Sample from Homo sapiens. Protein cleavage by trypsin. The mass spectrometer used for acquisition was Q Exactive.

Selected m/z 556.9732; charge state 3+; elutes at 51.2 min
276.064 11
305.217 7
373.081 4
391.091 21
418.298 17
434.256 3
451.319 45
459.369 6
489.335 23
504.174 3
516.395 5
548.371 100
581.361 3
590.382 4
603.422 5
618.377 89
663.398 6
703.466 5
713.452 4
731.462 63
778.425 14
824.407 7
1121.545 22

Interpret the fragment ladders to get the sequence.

The 3+ precursor at m/z 556.9732 corresponds to a neutral mass of 1667.898 Da.

y ladder, read from the C-terminal end, beginning with water plus a proton (19.018):
y1 451.319: +432.301 = K(+304.21)
y2 548.371: +97.052 = P
y3 663.398: +115.027 = D
y4 778.425: +115.027 = D
Beyond the last y ion, up to the whole peptide (MH+): 890.48 = an open gap

b ladder (N-terminus first), start = proton (1.007):
b1 418.298: +417.291 = L/I with the terminal +304.21
b2 489.335: +71.037 = A
b3 618.377: +129.042 = E
b4 731.462: +113.085 = L/I
b? 1121.545: +390.083 = an open gap
(MH+ - H2O) less the final b ion: 529.35 = tentatively K(+304.21) + P, order unknown

Joining the ladders at b 731.462 and y 778.425: 160.03 = C(+57.02)

(+304.21)-IAELC(+57.02)DDPK(+304.21) is the matched peptide, and its calculated mass is 1667.905 Da. Note that the steps do not separate L from I.

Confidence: confident, 99%
Interpreted peaks:
276.06,C(+57.02)D internal
391.09,C(+57.02)DD internal
418.30,b1
451.32,y1
489.34,b2
504.17,LC(+57.02)DD internal
548.37,y2
590.38,a3
618.38,b3
663.40,y3
703.47,a4
713.45,b4-H2O
731.46,b4
778.43,y4
1121.55,b7